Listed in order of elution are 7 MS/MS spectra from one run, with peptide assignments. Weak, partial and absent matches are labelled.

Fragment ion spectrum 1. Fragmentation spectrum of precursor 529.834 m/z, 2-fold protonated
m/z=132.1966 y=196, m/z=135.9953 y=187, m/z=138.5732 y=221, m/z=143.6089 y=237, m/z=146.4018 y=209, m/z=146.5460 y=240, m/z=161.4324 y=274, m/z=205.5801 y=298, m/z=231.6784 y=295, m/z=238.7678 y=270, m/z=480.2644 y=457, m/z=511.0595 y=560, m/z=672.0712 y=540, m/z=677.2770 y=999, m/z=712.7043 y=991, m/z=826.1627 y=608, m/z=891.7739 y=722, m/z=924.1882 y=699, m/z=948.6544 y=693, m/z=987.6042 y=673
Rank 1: unidentified

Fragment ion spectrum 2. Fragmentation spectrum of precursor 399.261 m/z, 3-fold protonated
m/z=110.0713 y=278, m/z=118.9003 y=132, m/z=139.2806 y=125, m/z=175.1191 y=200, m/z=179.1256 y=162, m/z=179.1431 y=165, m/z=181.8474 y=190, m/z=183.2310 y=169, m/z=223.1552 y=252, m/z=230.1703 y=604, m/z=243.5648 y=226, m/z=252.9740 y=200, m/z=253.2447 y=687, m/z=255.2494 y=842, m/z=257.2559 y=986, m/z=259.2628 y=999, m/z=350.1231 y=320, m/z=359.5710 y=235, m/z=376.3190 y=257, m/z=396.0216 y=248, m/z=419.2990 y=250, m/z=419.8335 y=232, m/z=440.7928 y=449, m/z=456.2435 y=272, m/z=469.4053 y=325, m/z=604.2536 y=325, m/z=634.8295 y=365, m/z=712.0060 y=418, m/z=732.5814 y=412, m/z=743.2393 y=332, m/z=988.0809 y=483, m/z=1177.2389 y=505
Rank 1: no reliable match

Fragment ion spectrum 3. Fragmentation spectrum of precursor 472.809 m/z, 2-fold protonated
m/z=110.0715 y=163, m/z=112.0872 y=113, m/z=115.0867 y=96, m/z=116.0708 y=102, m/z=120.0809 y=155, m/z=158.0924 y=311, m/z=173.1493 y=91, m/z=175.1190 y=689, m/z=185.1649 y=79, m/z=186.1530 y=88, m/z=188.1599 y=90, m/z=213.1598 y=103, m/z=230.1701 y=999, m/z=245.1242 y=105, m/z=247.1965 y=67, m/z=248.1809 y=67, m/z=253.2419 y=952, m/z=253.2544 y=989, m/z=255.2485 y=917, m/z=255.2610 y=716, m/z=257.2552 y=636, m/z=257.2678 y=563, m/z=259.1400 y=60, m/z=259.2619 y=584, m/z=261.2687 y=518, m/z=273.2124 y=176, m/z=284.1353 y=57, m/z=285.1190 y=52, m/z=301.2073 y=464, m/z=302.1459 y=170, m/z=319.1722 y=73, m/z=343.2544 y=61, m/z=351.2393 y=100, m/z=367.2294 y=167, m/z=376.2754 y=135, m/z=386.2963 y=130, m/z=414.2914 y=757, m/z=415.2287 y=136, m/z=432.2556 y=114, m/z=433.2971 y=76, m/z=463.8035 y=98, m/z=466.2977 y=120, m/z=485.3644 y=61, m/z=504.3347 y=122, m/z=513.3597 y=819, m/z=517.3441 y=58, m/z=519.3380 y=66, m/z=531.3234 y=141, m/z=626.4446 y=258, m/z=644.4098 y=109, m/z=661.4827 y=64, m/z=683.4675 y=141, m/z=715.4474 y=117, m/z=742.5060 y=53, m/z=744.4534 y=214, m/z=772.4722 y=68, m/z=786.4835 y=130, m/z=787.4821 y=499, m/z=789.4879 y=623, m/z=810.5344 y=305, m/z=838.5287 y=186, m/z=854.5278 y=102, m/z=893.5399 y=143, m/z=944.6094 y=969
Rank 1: [+229.1629]-AIVLGSR - low, 50%; else [+229.1629]-ALVLGSR - low, 50%
Peak assignments, assuming the first:
230.1701  tag ion
944.6094  prec
513.3597  b3
414.2914  b2
175.1190  y1
301.2073  b1
158.0924  y1-NH3
626.4446  b4
273.2124  a1
302.1459  y3-NH3
531.3234  y5
683.4675  b5
415.2287  y4-NH3
386.2963  a2
432.2556  y4
112.0872  Imm-R-NH3
644.4098  y6
245.1242  y2-NH3
463.8035  prec-H2O²⁺
319.1722  y3
485.3644  a3

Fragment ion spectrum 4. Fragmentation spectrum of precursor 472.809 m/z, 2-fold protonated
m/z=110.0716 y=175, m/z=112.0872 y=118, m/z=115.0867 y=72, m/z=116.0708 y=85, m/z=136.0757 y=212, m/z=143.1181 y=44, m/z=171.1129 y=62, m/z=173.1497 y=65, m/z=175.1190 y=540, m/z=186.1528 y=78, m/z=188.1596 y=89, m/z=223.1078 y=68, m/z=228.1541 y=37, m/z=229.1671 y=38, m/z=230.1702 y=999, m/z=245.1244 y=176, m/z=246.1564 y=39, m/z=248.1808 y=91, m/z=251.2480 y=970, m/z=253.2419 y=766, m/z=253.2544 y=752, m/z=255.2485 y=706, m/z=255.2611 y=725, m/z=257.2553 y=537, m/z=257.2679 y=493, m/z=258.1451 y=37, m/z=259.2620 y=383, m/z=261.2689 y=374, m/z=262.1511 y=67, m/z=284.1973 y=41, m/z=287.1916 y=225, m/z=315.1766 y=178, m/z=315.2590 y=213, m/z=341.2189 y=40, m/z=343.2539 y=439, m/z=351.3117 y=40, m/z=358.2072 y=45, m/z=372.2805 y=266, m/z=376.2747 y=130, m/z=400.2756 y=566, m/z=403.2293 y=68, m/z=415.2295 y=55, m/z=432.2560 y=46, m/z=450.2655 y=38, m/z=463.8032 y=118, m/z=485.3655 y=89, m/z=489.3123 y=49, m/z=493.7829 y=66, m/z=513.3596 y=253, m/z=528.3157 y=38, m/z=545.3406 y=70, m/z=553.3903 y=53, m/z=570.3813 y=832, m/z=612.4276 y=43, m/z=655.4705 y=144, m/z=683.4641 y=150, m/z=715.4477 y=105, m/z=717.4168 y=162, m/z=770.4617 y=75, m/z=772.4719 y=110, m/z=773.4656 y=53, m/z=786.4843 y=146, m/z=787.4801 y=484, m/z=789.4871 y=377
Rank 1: [+229.1629]-VAIGLSR - very low, 15%; else [+229.1629]-VALGLSR - very low, 15%; else [+229.1629]-VALGISR - very low, 15%
Peak assignments, assuming the first:
230.1702  tag ion
570.3813  b4
400.2756  b2
175.1190  y1
372.2805  a2
513.3596  b3
245.1244  y2-NH3
683.4641  b5
655.4705  a5
463.8032  prec-H2O²⁺
112.0872  Imm-R-NH3
485.3655  a3
545.3406  y5
262.1511  y2
415.2295  y4-NH3
432.2560  y4
358.2072  y3-NH3
284.1973  internal IGL
528.3157  y5-NH3
258.1451  internal GLS

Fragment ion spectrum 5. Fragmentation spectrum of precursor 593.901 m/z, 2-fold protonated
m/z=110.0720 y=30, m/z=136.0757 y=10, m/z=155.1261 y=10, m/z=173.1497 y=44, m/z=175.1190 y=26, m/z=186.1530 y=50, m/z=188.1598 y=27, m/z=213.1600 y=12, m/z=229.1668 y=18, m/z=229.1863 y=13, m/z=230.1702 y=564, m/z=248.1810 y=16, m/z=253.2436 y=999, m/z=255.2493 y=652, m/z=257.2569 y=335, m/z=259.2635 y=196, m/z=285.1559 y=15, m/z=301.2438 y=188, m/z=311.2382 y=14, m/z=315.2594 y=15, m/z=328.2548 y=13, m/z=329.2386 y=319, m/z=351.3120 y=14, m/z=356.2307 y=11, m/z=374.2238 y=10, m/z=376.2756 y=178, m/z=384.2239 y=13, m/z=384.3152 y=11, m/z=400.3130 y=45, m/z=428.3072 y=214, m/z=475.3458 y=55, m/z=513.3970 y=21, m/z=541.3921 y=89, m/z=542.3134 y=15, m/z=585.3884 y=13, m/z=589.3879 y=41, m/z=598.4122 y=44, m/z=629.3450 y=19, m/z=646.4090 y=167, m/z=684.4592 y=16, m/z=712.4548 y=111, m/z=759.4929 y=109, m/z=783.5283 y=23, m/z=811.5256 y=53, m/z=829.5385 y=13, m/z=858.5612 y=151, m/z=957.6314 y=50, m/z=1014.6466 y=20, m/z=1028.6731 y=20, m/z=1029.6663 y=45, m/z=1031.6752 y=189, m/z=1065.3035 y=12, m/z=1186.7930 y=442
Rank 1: [+229.1629]-VVLGNVK[+229.1629] - high, 99%
Peak assignments:
230.1702  tag ion
1186.7930  prec
329.2386  b1
428.3072  b2
301.2438  a1
376.2756  y1
646.4090  y4
858.5612  y6
712.4548  b5
759.4929  y5
541.3921  b3
475.3458  y2
811.5256  b6
400.3130  a2
598.4122  b4
589.3879  y3
783.5283  a6
513.3970  a3
684.4592  a5
285.1559  internal LGN
585.3884  prec-NH3²⁺
384.2239  internal VLGN

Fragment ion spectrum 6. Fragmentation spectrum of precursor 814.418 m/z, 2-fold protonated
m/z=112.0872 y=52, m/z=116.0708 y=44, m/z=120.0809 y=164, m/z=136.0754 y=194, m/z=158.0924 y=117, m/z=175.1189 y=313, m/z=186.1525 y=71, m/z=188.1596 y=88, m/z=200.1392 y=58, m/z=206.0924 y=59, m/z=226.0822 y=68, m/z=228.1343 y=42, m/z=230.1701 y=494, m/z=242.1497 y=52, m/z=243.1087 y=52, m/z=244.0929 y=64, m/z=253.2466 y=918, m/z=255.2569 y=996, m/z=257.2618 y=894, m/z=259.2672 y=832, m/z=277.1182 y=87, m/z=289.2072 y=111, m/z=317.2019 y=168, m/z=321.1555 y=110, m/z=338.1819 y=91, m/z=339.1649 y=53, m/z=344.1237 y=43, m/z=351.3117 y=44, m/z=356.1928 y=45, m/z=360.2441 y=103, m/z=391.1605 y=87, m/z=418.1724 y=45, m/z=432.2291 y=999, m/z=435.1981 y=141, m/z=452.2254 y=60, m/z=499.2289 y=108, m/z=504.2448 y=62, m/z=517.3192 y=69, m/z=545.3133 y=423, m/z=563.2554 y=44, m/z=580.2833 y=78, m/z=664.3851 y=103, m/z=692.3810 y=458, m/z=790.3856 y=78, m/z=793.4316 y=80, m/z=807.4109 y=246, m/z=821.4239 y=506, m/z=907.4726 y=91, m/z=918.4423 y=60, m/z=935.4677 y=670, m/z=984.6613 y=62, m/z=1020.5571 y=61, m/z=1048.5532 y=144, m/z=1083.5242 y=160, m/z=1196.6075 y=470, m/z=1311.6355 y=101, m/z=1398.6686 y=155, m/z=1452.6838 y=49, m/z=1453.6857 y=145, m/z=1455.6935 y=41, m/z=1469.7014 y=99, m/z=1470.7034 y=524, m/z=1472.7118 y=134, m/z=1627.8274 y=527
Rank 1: [+229.1629]-SDLFENLQNYR - high, 99%
Peak assignments:
432.2291  b2
935.4677  b6
1627.8274  prec
821.4239  b5
230.1701  tag ion
1196.6075  y9
692.3810  b4
545.3133  b3
175.1189  y1
807.4109  y6
136.0754  Imm-Y
317.2019  b1
120.0809  Imm-F
1083.5242  y8
1048.5532  b7
435.1981  y3-NH3
158.0924  y1-NH3
289.2072  a1
321.1555  y2-NH3
664.3851  a4
1311.6355  y10
338.1819  y2
907.4726  a6
277.1182  internal FE
391.1605  internal FEN
793.4316  a5
580.2833  y4
790.3856  y6-NH3
517.3192  a3
226.0822  internal EN-H2O
244.0929  internal EN
504.2448  internal LFEN
1020.5571  a7
452.2254  y3
918.4423  b6-NH3
200.1392  internal NL-CO
243.1087  internal QN
242.1497  internal LQ
112.0872  Imm-R-NH3
356.1928  internal NLQ
563.2554  y4-NH3
228.1343  internal NL

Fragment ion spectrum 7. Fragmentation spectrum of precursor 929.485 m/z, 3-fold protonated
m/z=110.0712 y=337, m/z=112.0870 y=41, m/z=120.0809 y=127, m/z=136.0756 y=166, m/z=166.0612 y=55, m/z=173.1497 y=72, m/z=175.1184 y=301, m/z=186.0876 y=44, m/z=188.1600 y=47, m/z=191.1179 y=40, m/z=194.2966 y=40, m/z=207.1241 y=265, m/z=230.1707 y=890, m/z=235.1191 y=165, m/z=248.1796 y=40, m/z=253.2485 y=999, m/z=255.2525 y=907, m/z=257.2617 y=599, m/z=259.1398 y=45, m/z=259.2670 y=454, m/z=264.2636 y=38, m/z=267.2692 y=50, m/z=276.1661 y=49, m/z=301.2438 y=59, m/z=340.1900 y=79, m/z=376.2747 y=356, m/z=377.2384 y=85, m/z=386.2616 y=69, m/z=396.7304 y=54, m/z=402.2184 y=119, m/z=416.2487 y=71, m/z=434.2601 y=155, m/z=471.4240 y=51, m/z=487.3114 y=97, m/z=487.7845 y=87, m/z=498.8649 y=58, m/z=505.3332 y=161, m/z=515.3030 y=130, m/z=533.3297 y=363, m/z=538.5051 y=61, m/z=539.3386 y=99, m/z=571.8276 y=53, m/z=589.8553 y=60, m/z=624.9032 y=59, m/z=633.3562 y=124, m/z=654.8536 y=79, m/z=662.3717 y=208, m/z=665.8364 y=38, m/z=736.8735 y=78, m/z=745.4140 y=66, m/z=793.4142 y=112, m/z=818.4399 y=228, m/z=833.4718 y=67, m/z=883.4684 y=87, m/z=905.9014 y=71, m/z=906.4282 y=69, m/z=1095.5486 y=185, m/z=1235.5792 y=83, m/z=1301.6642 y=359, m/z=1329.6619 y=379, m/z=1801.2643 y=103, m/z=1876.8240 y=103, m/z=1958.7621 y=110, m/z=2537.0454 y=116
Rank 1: [+229.1629]-FGVPMGYGGPHAAFLATSQEYK[+229.1629] - fairly high, 90%
Peak assignments:
230.1707  tag ion
1329.6619  b11
533.3297  b3
1301.6642  a11
376.2747  y1
110.0712  Imm-H
818.4399  b6
1095.5486  b9
136.0756  Imm-Y
505.3332  a3
434.2601  b2
120.0809  Imm-F
539.3386  y2
883.4684  y5
377.2384  b1
416.2487  b2-H2O

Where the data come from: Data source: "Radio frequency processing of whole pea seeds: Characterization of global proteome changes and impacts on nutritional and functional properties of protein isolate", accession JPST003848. Biological source: Lathyrus oleraceus subsp. oleraceus. Recorded for this sample: material: seed protein isolate. The protease used was trypsin. MS instrument: Q Exactive.